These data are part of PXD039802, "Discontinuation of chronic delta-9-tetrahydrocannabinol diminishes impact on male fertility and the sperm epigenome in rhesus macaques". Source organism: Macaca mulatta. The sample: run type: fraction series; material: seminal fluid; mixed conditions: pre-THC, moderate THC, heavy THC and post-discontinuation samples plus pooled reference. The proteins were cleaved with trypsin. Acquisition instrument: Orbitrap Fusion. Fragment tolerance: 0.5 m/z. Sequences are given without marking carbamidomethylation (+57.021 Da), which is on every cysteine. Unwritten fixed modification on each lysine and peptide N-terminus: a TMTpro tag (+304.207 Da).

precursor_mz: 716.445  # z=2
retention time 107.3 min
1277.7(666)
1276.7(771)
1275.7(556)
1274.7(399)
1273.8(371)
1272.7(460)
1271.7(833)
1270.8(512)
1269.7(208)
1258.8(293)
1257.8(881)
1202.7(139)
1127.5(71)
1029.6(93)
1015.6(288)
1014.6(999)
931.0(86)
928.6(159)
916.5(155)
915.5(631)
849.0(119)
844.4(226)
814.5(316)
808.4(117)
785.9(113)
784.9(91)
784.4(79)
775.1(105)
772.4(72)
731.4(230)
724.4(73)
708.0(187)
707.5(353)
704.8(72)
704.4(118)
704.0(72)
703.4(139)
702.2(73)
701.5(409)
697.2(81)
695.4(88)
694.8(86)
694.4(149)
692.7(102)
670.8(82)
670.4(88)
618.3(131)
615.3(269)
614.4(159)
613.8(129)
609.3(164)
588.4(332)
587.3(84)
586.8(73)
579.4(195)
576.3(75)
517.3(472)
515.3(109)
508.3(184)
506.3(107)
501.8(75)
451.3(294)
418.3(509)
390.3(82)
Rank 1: LVALLNTLDR
Conf.: 99%
Monoisotopic mass: 1430.8782 Da; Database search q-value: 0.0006; Residues whose order the peaks leave open: L8-D9
Ion assignments: y5 = 618.3 | y6 = 731.4 | y7 = 844.4 | y8 = 915.5 | y9 = 1014.6 | b1 = 418.3 | b2 = 517.3 | b3 = 588.4 | b4 = 701.5 | b5 = 814.5 | b6 = 928.6 | b7 = 1029.6 | b9 = 1257.8 | a1 = 390.3 | precursor-H2O^2 = 707.5 | y8 iso1 = 916.5 | y9 iso1 = 1015.6 | b9 iso1 = 1258.8